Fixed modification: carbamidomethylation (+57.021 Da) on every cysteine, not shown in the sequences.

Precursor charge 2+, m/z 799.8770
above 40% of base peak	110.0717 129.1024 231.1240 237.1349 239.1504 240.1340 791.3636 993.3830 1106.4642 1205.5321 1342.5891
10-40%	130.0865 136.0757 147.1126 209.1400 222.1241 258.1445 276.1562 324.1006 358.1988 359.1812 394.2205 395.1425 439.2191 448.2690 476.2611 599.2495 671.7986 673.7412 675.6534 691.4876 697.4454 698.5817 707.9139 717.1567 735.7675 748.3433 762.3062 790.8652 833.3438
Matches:
#1 QKHVLCAYCYEK (confidence 0.99)
Modified residues: only the fixed ones | Calculated monoisotopic mass: 1597.7381 Da | Mass error: +0.8 ppm | Bond coverage: 10 of 11 | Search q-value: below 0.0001 | Taxon: Homo sapiens | Neutral mass: 1597.739 Da
Annotated peaks:
147.1126 y1
276.1562 y2
439.2191 y3
599.2495 y4
762.3062 y5
833.3438 y6
993.3830 y7
1106.4642 y8
1205.5321 y9
1342.5891 y10
671.7986 y10^2
394.2205 b3
129.1024 y1-H2O
130.0865 y1-NH3
258.1445 y2-H2O
239.1504 b2-H2O
240.1340 b2-NH3
476.2611 b4-NH3
790.8652 prec-H2O^2
791.3636 prec-NH3^2
209.1400 internal HV-CO
237.1349 internal HV
324.1006 internal YC
110.0717 imm H
136.0757 imm Y

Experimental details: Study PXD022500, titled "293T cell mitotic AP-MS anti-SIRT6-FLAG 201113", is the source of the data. The sample under study is from Homo sapiens. Conditions of this sample: strain: HEK293T; material: cells; treatment: paclitaxel (mitotic arrest); time: mitosis; medium: DMEM with 10% fetal bovine serum; extract: anti-FLAG immunoprecipitation, in-gel digest. The protease here was trypsin. Instrument: Q Exactive HF (fragmentation by HCD).